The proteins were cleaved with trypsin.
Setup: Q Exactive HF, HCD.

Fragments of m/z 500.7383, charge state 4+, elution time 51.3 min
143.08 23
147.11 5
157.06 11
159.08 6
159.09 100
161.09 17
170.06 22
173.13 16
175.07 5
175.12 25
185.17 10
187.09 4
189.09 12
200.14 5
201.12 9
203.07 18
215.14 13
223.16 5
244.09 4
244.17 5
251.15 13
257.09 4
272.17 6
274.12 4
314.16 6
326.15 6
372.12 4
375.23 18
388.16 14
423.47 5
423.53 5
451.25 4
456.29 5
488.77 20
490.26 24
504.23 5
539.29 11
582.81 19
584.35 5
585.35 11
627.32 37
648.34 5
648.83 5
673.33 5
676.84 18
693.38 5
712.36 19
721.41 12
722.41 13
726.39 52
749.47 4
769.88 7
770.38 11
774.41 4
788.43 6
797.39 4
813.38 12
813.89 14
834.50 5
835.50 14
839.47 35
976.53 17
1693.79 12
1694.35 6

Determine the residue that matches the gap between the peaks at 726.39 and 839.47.
Taking the difference yields 113.08, in agreement with leucine or isoleucine (L/I), residue mass 113.08.

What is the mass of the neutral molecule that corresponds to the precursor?
Evaluating 4 × (m/z − 1.00728) gives 1998.924 Da.

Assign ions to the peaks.
175.12 (y1), 375.23 (y3), 490.26 (y4), 627.32 (y5), 314.16 (y5²⁺), 726.39 (y6), 839.47 (y7), 976.53 (y8), 488.77 (y8²⁺), 539.29 (y9²⁺), 582.81 (y10²⁺), 648.34 (y11²⁺), 676.84 (y12²⁺), 712.36 (y13²⁺), 769.88 (y14²⁺), 813.38 (y15²⁺), 189.09 (b2), 504.23 (b14³⁺), 161.09 (a2), 173.13 (int(VT-CO)), 175.07 (int(SD-CO)), 201.12 (int(VT)), 203.07 (int(SD)), 223.16 (int(HI-CO)), 244.09 (int(DAG)), 251.15 (int(HI)), 274.12 (int(WS)), 326.15 (int(STH)), 159.09 (immonium W), 770.38 (y14²⁺ M+1), 813.89 (y15²⁺ M+1)

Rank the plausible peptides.
STWSDAGMSTHIVHDVTR
Confidence: 99%

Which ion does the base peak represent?
Identity of m/z 159.09: immonium W - the immonium ion of tryptophan.